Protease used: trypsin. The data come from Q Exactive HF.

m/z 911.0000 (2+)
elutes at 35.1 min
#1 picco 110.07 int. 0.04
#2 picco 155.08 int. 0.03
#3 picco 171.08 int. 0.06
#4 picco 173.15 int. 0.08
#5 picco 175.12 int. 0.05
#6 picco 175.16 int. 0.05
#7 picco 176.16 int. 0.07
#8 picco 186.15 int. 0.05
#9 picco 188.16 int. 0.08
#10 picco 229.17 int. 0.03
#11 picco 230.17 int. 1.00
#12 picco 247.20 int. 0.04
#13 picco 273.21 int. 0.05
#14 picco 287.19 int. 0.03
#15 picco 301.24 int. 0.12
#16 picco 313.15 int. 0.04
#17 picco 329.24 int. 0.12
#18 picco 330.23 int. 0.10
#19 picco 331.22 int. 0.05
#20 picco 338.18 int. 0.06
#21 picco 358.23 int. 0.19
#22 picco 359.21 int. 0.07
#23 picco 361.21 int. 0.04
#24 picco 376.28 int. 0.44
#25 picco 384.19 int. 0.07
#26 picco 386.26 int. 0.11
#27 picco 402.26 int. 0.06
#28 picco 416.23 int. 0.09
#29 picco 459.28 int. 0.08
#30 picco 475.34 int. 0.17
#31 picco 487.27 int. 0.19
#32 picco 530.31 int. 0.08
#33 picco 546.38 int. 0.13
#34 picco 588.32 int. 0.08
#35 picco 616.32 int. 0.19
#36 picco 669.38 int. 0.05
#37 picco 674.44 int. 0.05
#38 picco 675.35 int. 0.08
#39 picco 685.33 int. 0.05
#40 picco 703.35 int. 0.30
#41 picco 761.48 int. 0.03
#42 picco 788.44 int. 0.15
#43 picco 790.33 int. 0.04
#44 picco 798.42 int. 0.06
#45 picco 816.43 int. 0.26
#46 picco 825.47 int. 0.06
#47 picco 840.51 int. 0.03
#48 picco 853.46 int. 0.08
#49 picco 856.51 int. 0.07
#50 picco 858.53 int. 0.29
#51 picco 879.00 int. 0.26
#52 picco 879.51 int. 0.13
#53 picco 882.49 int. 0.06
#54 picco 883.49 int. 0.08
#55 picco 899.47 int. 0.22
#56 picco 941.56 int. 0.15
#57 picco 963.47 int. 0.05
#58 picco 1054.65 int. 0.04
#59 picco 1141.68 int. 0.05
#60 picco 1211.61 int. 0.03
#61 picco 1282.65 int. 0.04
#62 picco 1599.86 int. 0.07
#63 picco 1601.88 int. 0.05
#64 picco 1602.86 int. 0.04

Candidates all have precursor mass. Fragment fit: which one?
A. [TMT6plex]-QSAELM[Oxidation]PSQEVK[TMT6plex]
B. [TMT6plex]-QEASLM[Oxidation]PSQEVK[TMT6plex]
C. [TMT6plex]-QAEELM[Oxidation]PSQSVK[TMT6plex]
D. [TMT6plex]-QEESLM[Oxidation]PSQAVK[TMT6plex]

D - [TMT6plex]-QEESLM[Oxidation]PSQAVK[TMT6plex].

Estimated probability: 0.99
Annotation: 230.17 [cleaved tag]; 313.15 [internal-PSQ]; 330.23 [a(1)]; 358.23 [b(1)]; 376.28 [y(1)]; 384.19 [internal-PSQA]; 459.28 [a(2)]; 475.34 [y(2)]; 487.27 [b(2)]; 546.38 [y(3)]; 588.32 [a(3)]; 616.32 [b(3)]; 674.44 [y(4)]; 675.35 [a(4)]; 685.33 [b(4)-H2O]; 703.35 [b(4)]; 761.48 [y(5)]; 788.44 [a(5)]; 798.42 [b(5)-H2O]; 816.43 [b(5)]; 840.51 [y(6)-H2O]; 858.53 [y(6)]; 879.00 [precursor-CH4SO^2]; 899.47 [b(6)-CH4SO]; 941.56 [y(7)-CH4SO]; 963.47 [b(6)]; 1054.65 [y(8)-CH4SO]; 1141.68 [y(9)-CH4SO]; 1211.61 [b(9)-CH4SO]; 1282.65 [b(10)-CH4SO]